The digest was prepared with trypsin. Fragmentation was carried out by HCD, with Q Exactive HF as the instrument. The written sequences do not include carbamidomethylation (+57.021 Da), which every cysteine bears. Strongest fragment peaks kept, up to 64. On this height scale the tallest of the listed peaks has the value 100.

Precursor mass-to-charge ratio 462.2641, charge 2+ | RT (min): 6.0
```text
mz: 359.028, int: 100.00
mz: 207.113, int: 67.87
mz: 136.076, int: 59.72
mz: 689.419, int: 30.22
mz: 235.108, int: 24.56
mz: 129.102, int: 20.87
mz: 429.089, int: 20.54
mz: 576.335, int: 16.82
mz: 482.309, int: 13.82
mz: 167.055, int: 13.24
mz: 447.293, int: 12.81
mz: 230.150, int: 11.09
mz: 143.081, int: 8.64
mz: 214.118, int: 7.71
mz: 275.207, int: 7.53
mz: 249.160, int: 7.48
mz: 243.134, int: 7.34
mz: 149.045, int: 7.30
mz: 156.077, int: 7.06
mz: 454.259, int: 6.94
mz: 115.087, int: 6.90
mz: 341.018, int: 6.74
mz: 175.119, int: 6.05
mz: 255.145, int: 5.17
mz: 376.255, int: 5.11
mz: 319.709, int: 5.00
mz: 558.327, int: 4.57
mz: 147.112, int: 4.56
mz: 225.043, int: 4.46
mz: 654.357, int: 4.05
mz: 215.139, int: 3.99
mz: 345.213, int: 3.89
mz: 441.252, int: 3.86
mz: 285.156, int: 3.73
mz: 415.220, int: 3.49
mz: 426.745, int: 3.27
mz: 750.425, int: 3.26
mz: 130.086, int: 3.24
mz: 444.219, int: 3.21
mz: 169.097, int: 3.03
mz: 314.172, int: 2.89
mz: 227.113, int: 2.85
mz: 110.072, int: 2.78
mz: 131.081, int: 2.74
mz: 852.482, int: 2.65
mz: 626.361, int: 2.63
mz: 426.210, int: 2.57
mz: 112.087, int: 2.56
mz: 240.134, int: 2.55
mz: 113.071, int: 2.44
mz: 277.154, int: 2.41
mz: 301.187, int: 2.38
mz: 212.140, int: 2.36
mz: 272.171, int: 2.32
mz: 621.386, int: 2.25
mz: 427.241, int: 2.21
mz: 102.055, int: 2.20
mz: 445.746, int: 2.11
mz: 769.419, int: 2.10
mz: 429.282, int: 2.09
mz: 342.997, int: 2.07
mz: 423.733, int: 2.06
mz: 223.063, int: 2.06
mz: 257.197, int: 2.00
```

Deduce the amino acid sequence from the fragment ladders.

The neutral mass of the precursor (m/z 462.2641, 2+) is 922.514 Da.

Stepping through the y ions from the C-terminus, beginning from water plus a proton (19.018):
y1 147.112: +128.094 = K
y2 275.207: +128.095 = K
y3 376.255: +101.048 = T
y4 447.293: +71.038 = A
y5 576.335: +129.042 = E
y6 689.419: +113.084 = L/I
y7 852.482: +163.063 = Y
Spacing between the final y ion and MH+: 71.04 = A

We match the spectrum to AYLEATKK, calculated mass 922.512 Da. The mass differences alone cannot distinguish L from I.

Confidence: 99%
Assigned peaks: 147.112 = y1, 275.207 = y2, 376.255 = y3, 447.293 = y4, 576.335 = y5, 689.419 = y6, 345.213 = y6++, 852.482 = y7, 426.745 = y7++, 235.108 = b2, 129.102 = y1-H2O, 130.086 = y1-NH3, 257.197 = y2-H2O, 429.282 = y4-H2O, 558.327 = y5-H2O, 207.113 = a2, 212.140 = internal TK-H2O, 215.139 = internal LE-CO, 230.150 = internal TK, 243.134 = internal LE, 249.160 = internal YL-CO, 277.154 = internal YL, 301.187 = internal ATK, 314.172 = internal LEA, 415.220 = internal LEAT, 102.055 = immonium E, 136.076 = immonium Y